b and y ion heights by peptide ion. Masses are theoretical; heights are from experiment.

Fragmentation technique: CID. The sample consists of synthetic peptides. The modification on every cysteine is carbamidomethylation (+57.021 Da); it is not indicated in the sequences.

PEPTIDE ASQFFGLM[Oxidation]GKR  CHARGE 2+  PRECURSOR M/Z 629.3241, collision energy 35
287.135 11 b3+
303.214 3 y2+
310.681 2 y5++
339.192 1 y6++
360.235 13 y3+
412.726 2 y7++
434.203 20 b4+
486.260 10 y8++
507.271 15 y4+
542.268 16 b10++
550.289 23 y9++
581.272 14 b5+
593.805 16 y10++
620.355 100 y5+
638.293 2 b6+
677.376 79 y6+
751.377 7 b7+
824.445 68 y7+
898.413 4 b8+
955.434 2 b9+
971.513 47 y8+
1083.529 21 b10+
1099.572 3 y9+

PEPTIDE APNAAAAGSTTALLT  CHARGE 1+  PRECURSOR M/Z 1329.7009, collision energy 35
417.271 1 y4+
425.214 1 b5+
496.251 3 b6+
518.318 1 y5+
567.289 4 b7+
619.366 1 y6+
624.310 3 b8+
706.398 1 y7+
711.342 3 b9+
763.420 2 y8+
812.390 3 b10+
834.457 4 y9+
905.494 2 y10+
913.437 7 b11+
976.531 1 y11+
984.474 18 b12+
1047.568 1 y12+
1097.559 53 b13+
1161.611 1 y13+
1210.643 100 b14+
1258.664 1 y14+

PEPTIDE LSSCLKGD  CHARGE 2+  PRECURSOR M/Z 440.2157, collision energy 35
134.045 2 y1+
191.066 8 y2+
201.123 27 b2+
288.155 1 b3+
296.642 1 y5++
319.161 13 y3+
340.158 19 y6++
345.186 4 b6++
373.697 7 b7++
383.674 15 y7++
432.245 23 y4+
448.186 2 b4+
561.270 5 b5+
592.276 23 y5+
679.308 100 y6+
689.365 22 b6+
746.387 4 b7+
766.340 44 y7+

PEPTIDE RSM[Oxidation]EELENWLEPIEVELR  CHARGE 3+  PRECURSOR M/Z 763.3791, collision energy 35
244.140 2 b2+
258.661 1 y4++
288.203 5 y2+
323.182 1 y5++
325.134 1 b5++
381.676 1 b6++
391.176 1 b3+
417.246 10 y3+
428.250 37 y7++
446.197 2 b7++
492.772 8 y8++
503.219 3 b8++
516.314 10 y4+
520.218 1 b4+
549.314 5 y9++
596.259 41 b9++
642.353 14 y10++
645.357 13 y5+
649.261 4 b5+
652.801 66 b10++
699.375 7 y11++
717.322 100 b11++
758.441 1 y6+
820.438 1 y13++
822.390 6 b13++
855.493 86 y7+
884.959 2 y14++
886.912 4 b14++
891.388 6 b7+
936.446 10 b15++
949.481 1 y15++
984.536 46 y8+
1005.431 8 b8+
1022.998 2 y16++
1057.509 5 b17++
1066.514 2 y17++
1097.620 13 y9+
1191.510 9 b9+
1283.699 3 y10+
1304.594 4 b10+
1397.742 2 y11+
1433.637 13 b11+

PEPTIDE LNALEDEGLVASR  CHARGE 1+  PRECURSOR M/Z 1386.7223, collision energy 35
412.255 1 b4+
432.257 1 y4+
541.298 1 b5+
545.341 1 y5+
602.362 36 y6+
656.325 1 b6+
731.405 100 y7+
785.368 1 b7+
842.389 3 b8+
846.432 29 y8+
955.473 3 b9+
975.474 2 y9+
1054.542 2 b10+
1088.558 4 y10+
1125.579 1 b11+
1159.595 17 y11+
1212.611 1 b12+
1273.638 3 y12+

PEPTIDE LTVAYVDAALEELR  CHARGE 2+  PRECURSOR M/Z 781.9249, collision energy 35
288.203 10 y2+
314.207 2 b3+
385.245 8 b4+
401.227 1 y7++
417.246 30 y3+
508.275 1 y9++
546.288 58 y4+
548.308 12 b5+
589.806 2 y10++
625.325 1 y11++
647.376 14 b6+
659.372 47 y5+
674.859 19 y12++
725.383 1 y13++
730.409 42 y6+
762.403 11 b7+
801.446 29 y7+
833.440 7 b8+
904.477 14 b9+
916.473 100 y8+
1015.542 87 y9+
1017.562 20 b10+
1146.604 10 b11+
1178.605 56 y10+
1249.642 25 y11+
1275.647 5 b12+
1348.711 8 y12+
1388.731 6 b13+
1449.758 1 y13+

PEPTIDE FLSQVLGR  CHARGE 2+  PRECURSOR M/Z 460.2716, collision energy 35
175.119 1 y1+
222.650 1 y4++
232.140 14 y2+
261.160 31 b2+
286.679 1 y5++
330.195 6 y6++
345.224 17 y3+
348.192 5 b3+
386.737 1 y7++
444.293 14 y4+
476.250 2 b4+
572.352 8 y5+
575.319 8 b5+
659.383 100 y6+
688.403 9 b6+
745.424 1 b7+
772.468 3 y7+

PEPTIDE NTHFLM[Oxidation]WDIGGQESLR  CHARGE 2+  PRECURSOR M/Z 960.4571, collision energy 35
288.203 2 y2+
353.157 8 b3+
375.235 12 y3+
430.235 1 y8++
500.225 21 b4+
504.278 10 y4+
580.788 1 y10++
613.309 19 b5+
616.282 2 b10++
632.336 7 y5+
644.793 1 b11++
689.358 25 y6+
746.379 68 y7+
760.345 17 b6+
773.343 4 b13++
784.382 6 y13++
852.912 100 y14++
859.463 87 y8+
873.401 5 b15++
903.436 19 y15++
946.424 17 b7+
974.490 30 y9+
1061.451 31 b8+
1160.569 44 y10+
1174.535 28 b9+
1231.556 11 b10+
1288.578 3 b11+
1307.605 32 y11+
1416.636 5 b12+
1420.689 25 y12+
1545.679 6 b13+
1567.757 23 y13+
1632.711 1 b14+
1704.816 1 y14+
1745.795 4 b15+